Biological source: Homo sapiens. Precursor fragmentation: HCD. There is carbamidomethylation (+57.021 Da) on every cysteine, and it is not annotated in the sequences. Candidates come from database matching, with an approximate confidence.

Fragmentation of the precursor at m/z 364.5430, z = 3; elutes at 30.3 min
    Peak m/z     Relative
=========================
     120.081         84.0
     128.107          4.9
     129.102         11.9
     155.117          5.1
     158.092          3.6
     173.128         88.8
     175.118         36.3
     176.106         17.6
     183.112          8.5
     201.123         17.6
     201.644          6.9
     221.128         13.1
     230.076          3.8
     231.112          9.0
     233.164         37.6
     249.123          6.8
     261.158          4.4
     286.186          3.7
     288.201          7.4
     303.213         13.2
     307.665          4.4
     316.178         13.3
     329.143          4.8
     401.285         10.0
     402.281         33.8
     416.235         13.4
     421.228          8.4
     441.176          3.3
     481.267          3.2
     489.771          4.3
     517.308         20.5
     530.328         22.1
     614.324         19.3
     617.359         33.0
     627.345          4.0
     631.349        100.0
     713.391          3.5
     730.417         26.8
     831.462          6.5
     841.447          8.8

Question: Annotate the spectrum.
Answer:
immonium F	120.081
y4++	201.644
a2	233.164
b2	261.158
y6-NH3++	307.665
y6++	316.178
y4	402.281
y8++	416.235
y9-NH3++	481.267
y9++	489.771
y5	517.308
y6-NH3	614.324
y6	631.349
y7-NH3	713.391
y7	730.417
y8	831.462

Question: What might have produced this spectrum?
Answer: LFTVNDVKVG - 90%

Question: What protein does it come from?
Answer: DDB1- and CUL4-associated factor 4 (DCAF4, Q8WV16), residues 186 to 195.

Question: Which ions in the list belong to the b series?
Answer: b2.

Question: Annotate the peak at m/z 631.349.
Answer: m/z 631.349 is due to y6, that is, the last 6 residues (NDVKVG), charge 1+.

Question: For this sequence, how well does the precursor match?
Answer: By calculation the m/z is 364.5414, which means an error of +4.5 ppm.